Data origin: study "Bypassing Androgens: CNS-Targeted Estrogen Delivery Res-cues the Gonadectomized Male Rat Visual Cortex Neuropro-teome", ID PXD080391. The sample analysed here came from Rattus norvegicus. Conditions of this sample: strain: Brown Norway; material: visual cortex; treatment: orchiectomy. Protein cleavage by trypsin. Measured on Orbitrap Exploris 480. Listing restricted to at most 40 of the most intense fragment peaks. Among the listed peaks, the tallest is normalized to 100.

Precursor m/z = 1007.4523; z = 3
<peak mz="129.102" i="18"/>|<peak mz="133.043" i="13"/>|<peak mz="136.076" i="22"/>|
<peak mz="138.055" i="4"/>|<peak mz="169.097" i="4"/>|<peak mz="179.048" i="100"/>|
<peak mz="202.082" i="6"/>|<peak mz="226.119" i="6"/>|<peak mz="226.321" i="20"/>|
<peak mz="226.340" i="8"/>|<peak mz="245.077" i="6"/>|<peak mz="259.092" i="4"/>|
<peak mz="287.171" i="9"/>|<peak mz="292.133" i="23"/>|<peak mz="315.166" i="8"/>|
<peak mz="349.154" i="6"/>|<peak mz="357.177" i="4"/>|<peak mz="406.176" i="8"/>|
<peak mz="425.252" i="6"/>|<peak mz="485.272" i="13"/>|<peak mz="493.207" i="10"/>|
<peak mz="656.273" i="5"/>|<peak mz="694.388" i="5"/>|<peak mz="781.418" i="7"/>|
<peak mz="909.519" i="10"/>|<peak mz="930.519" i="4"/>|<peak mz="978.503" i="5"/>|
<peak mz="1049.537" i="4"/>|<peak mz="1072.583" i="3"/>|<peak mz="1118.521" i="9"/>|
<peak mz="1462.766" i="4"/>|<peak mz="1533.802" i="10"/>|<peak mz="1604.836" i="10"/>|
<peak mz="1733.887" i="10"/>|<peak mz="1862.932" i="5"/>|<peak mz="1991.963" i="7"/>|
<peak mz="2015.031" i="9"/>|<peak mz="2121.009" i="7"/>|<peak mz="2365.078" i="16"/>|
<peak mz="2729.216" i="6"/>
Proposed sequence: KSPATPQAKPEGAAGAAAEEEEDEYSGGLC[Carbamidomethyl], 0.99
Modified residues: carbamidomethylation on C30; Chemical formula: C125H194N34O51S; Calculated mass: 3019.3353 Da; Precursor error: -0.1 ppm; Backbone bonds with an ion: 17 of 29; From protein: Gamma-soluble NSF attachment protein (Napg, A6IXL2); Protein positions: 283-312; Taxon: Rattus norvegicus; Observed mass: 3019.335 Da; Residues the ladder does not order: K1-T5, P6-A8, P10-A16
Identified fragments:
y(1) 179.048
y(2) 292.133
y(3) 349.154
y(4) 406.176
y(5) 493.207
y(6) 656.273
b(5) 485.272
b(8) 781.418
b(9) 909.519
b(16) 1462.766
b(17) 1533.802
b(18) 1604.836
b(19) 1733.887
b(20) 1862.932
b(21) 1991.963
b(22) 2121.009
b(23)++ 1118.521
b(24) 2365.078
b(28) 2729.216
internal PA 169.097
internal SGG 202.082
internal PQ 226.119
internal ED 245.077
internal EE 259.092
internal SGGL 315.166
internal SPAT 357.177
internal PQAK 425.252
C(cam) immonium 133.043
Y immonium 136.076